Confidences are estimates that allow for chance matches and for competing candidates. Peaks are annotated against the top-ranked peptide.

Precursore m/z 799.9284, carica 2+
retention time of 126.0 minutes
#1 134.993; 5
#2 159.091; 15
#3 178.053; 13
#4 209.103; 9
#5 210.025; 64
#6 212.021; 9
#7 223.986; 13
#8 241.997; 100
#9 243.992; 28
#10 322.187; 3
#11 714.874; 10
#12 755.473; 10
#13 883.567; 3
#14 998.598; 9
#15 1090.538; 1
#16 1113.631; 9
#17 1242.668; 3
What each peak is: immonium W = 159.091 | y7 = 755.473 | y12^2 = 714.874 | y10 = 1113.631 | y9 = 998.598 | y11 = 1242.668 | y8 = 883.567
Candidate peptides:
* VAWEN[Deamidated]DKPTVVALR (highly likely, 90%)
Modifications: deamidation on N5
Precursor error: -2.6 ppm
Bond coverage: 6 of 13
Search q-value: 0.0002
Protein: DNA-directed RNA polymerase subunit omega (rpoZ, Q88C82)
Precursor neutral mass: 1597.842 Da
Order not fixed by the main ion series: V1-A2, P8-R14

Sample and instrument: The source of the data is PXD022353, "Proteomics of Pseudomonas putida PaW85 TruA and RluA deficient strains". The sample analysed here came from Pseudomonas putida KT2440. The sample: strain: PaW85 (KT2440 isogenic); material: whole cells; genotype: rluA deletion; medium: M9 glucose + casamino acids; time: mid-log phase. Digestion: trypsin. Acquired on LTQ Orbitrap XL.